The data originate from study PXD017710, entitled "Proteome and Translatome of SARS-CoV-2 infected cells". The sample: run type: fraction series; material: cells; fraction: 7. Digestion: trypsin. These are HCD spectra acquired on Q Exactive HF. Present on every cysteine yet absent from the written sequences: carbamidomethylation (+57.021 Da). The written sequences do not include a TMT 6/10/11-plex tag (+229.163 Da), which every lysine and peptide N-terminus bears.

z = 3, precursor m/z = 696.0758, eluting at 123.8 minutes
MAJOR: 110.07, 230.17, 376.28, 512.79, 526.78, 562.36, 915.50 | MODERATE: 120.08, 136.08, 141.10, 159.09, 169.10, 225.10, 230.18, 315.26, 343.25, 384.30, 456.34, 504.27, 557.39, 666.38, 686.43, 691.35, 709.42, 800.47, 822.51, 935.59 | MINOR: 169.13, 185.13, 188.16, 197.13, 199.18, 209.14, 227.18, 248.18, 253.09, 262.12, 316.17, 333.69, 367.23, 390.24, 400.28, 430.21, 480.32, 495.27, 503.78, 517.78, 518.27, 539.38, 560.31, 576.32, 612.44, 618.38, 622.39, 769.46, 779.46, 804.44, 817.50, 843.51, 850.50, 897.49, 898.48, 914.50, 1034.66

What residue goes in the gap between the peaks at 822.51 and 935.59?
Between the peaks lies a gap of 113.08, matching leucine or isoleucine (L/I), for which the residue mass is 113.08.

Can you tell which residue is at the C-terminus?
Lysine (K)

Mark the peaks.
110.07 [immonium H] | 915.50 [b6] | 230.17 [whole tag] | 376.28 [y1] | 562.36 [y2] | 526.78 [b7^2+] | 709.42 [y3] | 120.08 [immonium F] | 343.25 [b1] | 822.51 [y4] | 456.34 [b2] | 686.43 [b4] | 935.59 [y5] | 315.26 [a1] | 557.39 [b3] | 159.09 [immonium W] | 800.47 [b5] | 225.10 [int. DH-28] | 576.32 [b8^2+] | 227.18 [int. LL] | 1034.66 [y6] | 539.38 [b3-18] | 898.48 [b6-17] | 897.49 [b6-18] | 517.78 [b7-18^2+] | 253.09 [int. DH] | 199.18 [int. LL-28] | 518.27 [b7-17^2+]

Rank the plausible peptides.
IITENDHVLLFWK
Confidence: confident
Other possibilities: none

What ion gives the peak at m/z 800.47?
Assignment for m/z 800.47: b5, i.e. the first 5 residues (IITEN), charge 1+.

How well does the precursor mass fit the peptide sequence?
The computed m/z is 696.0749; the error is therefore +1.3 ppm.

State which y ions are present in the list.
y1, y2, y3, y4, y5 and y6.